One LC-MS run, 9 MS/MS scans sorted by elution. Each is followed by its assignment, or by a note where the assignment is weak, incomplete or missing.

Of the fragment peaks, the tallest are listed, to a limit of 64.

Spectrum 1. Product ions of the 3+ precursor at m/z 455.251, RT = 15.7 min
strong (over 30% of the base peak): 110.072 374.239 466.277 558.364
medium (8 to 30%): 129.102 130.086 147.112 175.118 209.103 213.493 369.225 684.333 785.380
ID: ERVPSDTLPPPR
ID confidence: very likely
Calculated monoisotopic mass: 1362.7256 Da
Matched intensity: 48%
Stretches of unproven order: E1-D6
Assigned peaks: y1 = 175.118; y3 = 369.225; y4 = 466.277; b6 = 684.333; b7 = 785.380

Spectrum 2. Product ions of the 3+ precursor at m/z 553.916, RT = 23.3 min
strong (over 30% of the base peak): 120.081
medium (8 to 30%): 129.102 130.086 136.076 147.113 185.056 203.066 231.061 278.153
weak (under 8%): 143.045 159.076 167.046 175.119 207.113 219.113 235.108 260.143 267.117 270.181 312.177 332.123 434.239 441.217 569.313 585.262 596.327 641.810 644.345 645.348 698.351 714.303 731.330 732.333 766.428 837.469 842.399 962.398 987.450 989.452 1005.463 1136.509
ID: DDFPTRDDEKYMK
ID confidence: near certain
Calculated monoisotopic mass: 1658.7246 Da
Matched intensity: 76%
Stretches of unproven order: P4-R6
Assigned peaks: F immonium = 120.081; y1-H2O = 129.102; y1-NH3 = 130.086; Y immonium = 136.076; y1 = 147.113; a2 = 203.066; b2 = 231.061; y2-H2O = 260.143; y2 = 278.153; y3 = 441.217; y4 = 569.313; internal-PTRDD = 585.262; y10^2+ = 641.810; y5 = 698.351; internal-PTRDDE = 714.303; b6 = 732.333

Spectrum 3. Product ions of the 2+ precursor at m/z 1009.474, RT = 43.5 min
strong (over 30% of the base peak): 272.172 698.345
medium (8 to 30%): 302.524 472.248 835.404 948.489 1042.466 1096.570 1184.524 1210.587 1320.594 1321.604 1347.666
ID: DGLAADEHNFLHPEAEPR
ID confidence: very likely
Calculated monoisotopic mass: 2016.9290 Da
Matched intensity: 77%
Stretches of unproven order: D1-F10, P13-E14, A15-E16, P17-R18
Assigned peaks: y2 = 272.172; y4 = 472.248; y6 = 698.345; y7 = 835.404; y8 = 948.489; b12 = 1320.594; b12 iso1 = 1321.604

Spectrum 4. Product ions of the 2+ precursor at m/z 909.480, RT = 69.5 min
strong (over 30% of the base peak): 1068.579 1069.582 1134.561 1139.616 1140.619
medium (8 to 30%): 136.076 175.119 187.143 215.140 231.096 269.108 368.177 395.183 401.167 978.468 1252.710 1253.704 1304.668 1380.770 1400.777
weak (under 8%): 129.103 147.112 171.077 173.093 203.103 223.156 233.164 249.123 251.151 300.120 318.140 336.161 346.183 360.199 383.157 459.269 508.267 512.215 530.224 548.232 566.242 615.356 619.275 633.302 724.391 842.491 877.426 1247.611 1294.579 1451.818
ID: TESTFIAPEQVGVLGGGR
ID confidence: very likely
Calculated monoisotopic mass: 1816.9319 Da
Matched intensity: 32%
Stretches of unproven order: T1-E2, S3-F5, P8-E9, Q10-V11, G12-V13
Assigned peaks: y1 = 175.119; a2 = 203.103; b2 = 231.096; b3-H2O = 300.120; y4 = 346.183; b4-H2O = 401.167; y5 = 459.269; b5-H2O = 548.232; b5 = 566.242; y7 = 615.356; y9 = 842.491; y11 = 1068.579; y12 = 1139.616; y13 = 1252.710

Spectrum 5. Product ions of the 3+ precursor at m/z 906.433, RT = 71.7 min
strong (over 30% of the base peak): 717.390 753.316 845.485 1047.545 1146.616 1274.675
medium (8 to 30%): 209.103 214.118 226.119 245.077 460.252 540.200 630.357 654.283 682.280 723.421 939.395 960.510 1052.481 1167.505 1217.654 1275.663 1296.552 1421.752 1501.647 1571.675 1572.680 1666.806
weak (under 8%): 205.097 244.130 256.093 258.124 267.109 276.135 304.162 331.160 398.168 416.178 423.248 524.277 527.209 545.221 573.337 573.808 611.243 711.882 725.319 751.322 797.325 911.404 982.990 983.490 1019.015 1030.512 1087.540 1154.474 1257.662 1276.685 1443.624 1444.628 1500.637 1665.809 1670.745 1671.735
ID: AAASDEHAWIDEFGAVSDKSGLGVER
ID confidence: near certain
Calculated monoisotopic mass: 2716.2729 Da
Matched intensity: 88%
Stretches of unproven order: S4-D5, G23-V24, E25-R26
Assigned peaks: internal-FG = 205.097; internal-HA = 209.103; b3 = 214.118; internal-DK = 244.130; internal-DE = 245.077; internal-AW = 258.124; internal-EH = 267.109; internal-FGA = 276.135; y2 = 304.162; internal-SDK = 331.160; b5-H2O = 398.168; b5 = 416.178; y8^2+ = 423.248; y4 = 460.252; y10^2+ = 524.277; b6-H2O = 527.209; b6 = 545.221; y5 = 573.337; y11^2+ = 573.808; y6 = 630.357; a7 = 654.283; b7 = 682.280; y7 = 717.390; a8 = 725.319; b8 = 753.316; y8 = 845.485; a9 = 911.404; b9 = 939.395; y9 = 960.510; y18^2+ = 982.990; y10-NH3 = 1030.512; y10 = 1047.545; b10 = 1052.481; y11 = 1146.616; b11 = 1167.505; y12 = 1217.654; y13 = 1274.675; b12 = 1296.552; y14 = 1421.752; b13 = 1443.624; b13 iso1 = 1444.628; b14 = 1500.637; b14 iso1 = 1501.647; b15 = 1571.675; b15 iso1 = 1572.680; y16 = 1665.809; y16 iso1 = 1666.806; b16 = 1670.745; b16 iso1 = 1671.735

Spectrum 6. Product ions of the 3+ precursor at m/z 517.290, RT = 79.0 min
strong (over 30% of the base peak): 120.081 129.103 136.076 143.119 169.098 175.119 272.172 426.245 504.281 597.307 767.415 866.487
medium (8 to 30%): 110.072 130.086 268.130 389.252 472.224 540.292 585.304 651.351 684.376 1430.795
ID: PSTWLVVGLGNPGPR
ID confidence: near certain
Calculated monoisotopic mass: 1548.8413 Da
Matched intensity: 58%
Stretches of unproven order: P1-W4, G8-L9, P12-G13
Assigned peaks: y1 = 175.119; b3-H2O = 268.130; y2 = 272.172; y4 = 426.245; b4 = 472.224; y5 = 540.292; b5 = 585.304; y6 = 597.307; b6 = 684.376; y8 = 767.415; y9 = 866.487

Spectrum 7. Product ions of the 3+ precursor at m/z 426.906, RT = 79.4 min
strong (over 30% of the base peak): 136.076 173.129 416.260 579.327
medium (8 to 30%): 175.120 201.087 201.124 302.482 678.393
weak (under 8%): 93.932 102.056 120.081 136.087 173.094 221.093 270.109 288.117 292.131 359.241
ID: SLAESIVYGALR
ID confidence: toss-up
Could also be: SIAESIVYGALR (toss-up)
Assigned peaks for the leading candidate: E immonium = 102.056; Y immonium = 136.076; internal-AE-CO = 173.094; a2 = 173.129; y1 = 175.120; internal-AE = 201.087; b2 = 201.124; internal-YG = 221.093; internal-AES-H2O = 270.109; internal-AES = 288.117; internal-YGA = 292.131; y3 = 359.241; y4 = 416.260; y5 = 579.327; y6 = 678.393

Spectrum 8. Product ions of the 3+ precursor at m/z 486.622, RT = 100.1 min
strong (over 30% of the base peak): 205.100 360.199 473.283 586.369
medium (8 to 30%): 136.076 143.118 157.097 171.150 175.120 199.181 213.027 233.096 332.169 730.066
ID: TMVVTGLGLLLGQR
ID confidence: very likely
Calculated monoisotopic mass: 1456.8436 Da
Matched intensity: 74%
Stretches of unproven order: T1-M2, V3-L9, G12-Q13
Assigned peaks: y1 = 175.120; a2 = 205.100; b2 = 233.096; y3 = 360.199; y4 = 473.283; y5 = 586.369

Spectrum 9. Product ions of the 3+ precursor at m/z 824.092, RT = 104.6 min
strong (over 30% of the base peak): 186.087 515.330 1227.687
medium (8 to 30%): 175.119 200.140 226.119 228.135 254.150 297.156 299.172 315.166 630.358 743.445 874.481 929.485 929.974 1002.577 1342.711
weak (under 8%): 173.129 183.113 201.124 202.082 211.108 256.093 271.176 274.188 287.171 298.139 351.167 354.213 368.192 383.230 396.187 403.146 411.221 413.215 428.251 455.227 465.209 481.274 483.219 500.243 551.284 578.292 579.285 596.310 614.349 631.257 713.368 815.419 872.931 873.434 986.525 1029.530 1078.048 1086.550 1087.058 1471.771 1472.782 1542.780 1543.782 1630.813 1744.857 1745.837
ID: ANINSLLDSAEDPQKMIDQLVR
ID confidence: near certain
Calculated monoisotopic mass: 2469.2533 Da
Matched intensity: 83%
Stretches of unproven order: A1-N2, P13-Q14, Q19-L20
Assigned peaks: internal-SL-CO = 173.129; y1 = 175.119; internal-SL-H2O = 183.113; b2 = 186.087; internal-NI-CO = 200.140; internal-SL = 201.124; internal-NS = 202.082; internal-PQ = 226.119; internal-NI = 228.135; a3 = 271.176; y2 = 274.188; internal-INS-H2O = 297.156; b3 = 299.172; internal-INS = 315.166; internal-PQK = 354.213; b4-NH3 = 396.187; internal-DSAE = 403.146; b4 = 413.215; internal-INSL = 428.251; b5-NH3 = 483.219; b5 = 500.243; y4 = 515.330; b6-NH3 = 596.310; y10^2+ = 614.349; y5 = 630.358; internal-PQKMID = 713.368; y6 = 743.445; y14^2+ = 815.419; y15^2+ = 872.931; y15^2+ iso1 = 873.434; y7 = 874.481; y8 = 1002.577; y18^2+ = 1029.530; y19-NH3^2+ = 1078.048; y19^2+ = 1086.550; y19^2+ iso1 = 1087.058; y10 = 1227.687; y11 = 1342.711; y12 = 1471.771; y12 iso1 = 1472.782; y13 = 1542.780; y13 iso1 = 1543.782; y15 = 1744.857

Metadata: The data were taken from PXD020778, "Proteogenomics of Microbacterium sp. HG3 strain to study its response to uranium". Sample origin: Microbacterium sp. The sample: strain: HG3. Protein digestion was performed with trypsin. Instrument for these spectra: Q Exactive HF.